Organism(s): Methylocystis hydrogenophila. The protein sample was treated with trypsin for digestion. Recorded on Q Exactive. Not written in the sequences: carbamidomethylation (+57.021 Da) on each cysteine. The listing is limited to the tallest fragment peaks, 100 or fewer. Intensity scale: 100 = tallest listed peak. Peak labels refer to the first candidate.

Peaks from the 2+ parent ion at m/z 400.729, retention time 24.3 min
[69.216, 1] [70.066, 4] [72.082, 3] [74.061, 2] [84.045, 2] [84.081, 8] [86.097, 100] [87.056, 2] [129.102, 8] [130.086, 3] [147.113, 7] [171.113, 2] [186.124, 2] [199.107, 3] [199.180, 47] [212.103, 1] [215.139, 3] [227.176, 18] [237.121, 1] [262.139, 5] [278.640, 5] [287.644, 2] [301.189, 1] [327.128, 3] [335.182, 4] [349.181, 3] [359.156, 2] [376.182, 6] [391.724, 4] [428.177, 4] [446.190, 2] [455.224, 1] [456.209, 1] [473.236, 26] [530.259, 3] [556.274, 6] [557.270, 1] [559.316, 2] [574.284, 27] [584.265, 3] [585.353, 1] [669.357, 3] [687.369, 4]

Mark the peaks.
* 147.113 = y1
* 262.139 = y2
* 376.182 = y3
* 473.236 = y4
* 237.121 = y4++
* 574.284 = y5
* 287.644 = y5++
* 687.369 = y6
* 227.176 = b2
* 129.102 = y1-H2O
* 130.086 = y1-NH3
* 359.156 = y3-NH3
* 455.224 = y4-H2O
* 456.209 = y4-NH3
* 556.274 = y5-H2O
* 278.640 = y5-H2O++
* 669.357 = y6-H2O
* 335.182 = y6-H2O++
* 199.180 = a2
* 391.724 = precursor-H2O++
* 171.113 = int. TP-CO
* 199.107 = int. TP
* 212.103 = int. PN
* 215.139 = int. LT
* 327.128 = int. PND
* 428.177 = int. TPND
* 70.066 = Imm-P
* 74.061 = Imm-T
* 84.081 = Imm-K-NH3
* 86.097 = Imm-L/I
* 87.056 = Imm-N

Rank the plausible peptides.
LLTPNDK
How sure: confident, 99%
Other candidates: none

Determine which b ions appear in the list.
b2.

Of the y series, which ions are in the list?
y1, y2, y3, y4, y5 and y6.